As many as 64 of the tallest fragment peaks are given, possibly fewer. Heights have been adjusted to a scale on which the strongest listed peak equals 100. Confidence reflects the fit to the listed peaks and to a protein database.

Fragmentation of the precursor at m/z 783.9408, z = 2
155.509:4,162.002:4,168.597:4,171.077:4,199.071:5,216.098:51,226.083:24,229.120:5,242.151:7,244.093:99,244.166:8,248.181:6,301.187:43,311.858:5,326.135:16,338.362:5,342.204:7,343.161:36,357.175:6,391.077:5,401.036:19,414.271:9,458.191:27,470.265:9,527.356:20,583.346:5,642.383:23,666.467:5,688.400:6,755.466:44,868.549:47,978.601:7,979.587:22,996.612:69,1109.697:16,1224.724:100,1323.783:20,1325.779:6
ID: NEVDIQILDLLGPK, 0.99
Modified residues: none
Molecular formula: C70H119N17O23
Matched intensity: 89%
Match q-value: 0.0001
From protein: Probable glutamine--tRNA ligase (LOC113508384, A0A7E5X451)
Residues: 167-180
Stretches of unproven order: N1-E2, P13-K14
Labelled peaks:
y2: 244.166
y3: 301.187
y4: 414.271
y5: 527.356
y6: 642.383
y7: 755.466
y8: 868.549
y9: 996.612
y10: 1109.697
y11: 1224.724
y12: 1323.783
b2: 244.093
b3: 343.161
b4: 458.191
y9-H2O: 978.601
y9-NH3: 979.587
b2-H2O: 226.083
b3-NH3: 326.135
a2: 216.098
int EV: 229.120
int IQ: 242.151
int ILD: 342.204
int DIQ: 357.175

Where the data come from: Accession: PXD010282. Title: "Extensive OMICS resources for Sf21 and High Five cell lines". The study covers Spodoptera frugiperda and Trichoplusia ni. Sample details: strain: High Five; material: cells; extract: tryptic peptides, high pH reversed-phase prefractionated; method: MaxQuant Andromeda peak list, HCD FTMS. Cleaved with trypsin. Peaks come from MaxQuant's processed lists, in which most multiply charged fragments are given as 1+.